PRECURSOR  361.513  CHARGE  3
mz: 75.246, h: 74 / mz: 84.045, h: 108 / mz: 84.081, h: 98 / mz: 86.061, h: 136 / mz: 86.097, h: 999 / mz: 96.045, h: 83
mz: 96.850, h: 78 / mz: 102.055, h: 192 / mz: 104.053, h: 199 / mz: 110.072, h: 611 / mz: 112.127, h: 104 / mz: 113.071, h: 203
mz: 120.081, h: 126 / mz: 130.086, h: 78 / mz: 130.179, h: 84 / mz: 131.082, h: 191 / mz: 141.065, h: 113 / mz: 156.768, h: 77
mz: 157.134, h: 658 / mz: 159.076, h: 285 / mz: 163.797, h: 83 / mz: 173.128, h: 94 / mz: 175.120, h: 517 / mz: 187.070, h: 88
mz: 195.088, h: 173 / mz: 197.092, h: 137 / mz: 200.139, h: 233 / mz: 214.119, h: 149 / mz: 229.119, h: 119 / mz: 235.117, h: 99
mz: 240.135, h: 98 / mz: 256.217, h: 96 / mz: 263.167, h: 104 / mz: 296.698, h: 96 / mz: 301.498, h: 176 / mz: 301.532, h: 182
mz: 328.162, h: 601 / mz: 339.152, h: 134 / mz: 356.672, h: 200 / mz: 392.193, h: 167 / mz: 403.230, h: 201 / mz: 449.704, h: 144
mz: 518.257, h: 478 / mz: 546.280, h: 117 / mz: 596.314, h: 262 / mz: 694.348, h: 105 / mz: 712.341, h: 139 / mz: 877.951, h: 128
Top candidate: ALDAGHDLDR
Posterior probability: 99%
Formula: C44H71N15O17; Calculated monoisotopic mass: 1081.5152 Da; Bonds covered: 7 of 9; Protein match: Fructose-1,6-bisphosphatase (glpX, A0ABY6IAY5); Location: 260-269
Ions assigned:
* 86.10 = imm L/I
* 110.07 = imm H
* 157.13 = a2
* 159.08 = internal DA-CO
* 175.12 = y1
* 187.07 = internal DA
* 195.09 = internal GH
* 229.12 = internal LD
* 328.16 = y5 2+
* 356.67 = y6 2+
* 392.19 = y7 2+
* 403.23 = y3
* 449.70 = y8 2+
* 518.26 = y4
* 712.34 = y6

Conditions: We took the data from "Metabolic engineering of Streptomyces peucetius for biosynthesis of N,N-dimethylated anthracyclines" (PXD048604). Sample organism: Streptomyces peucetius subsp. caesius. Protein cleavage by trypsin. The instrument in this experiment was Q Exactive HF; ions were fragmented by HCD.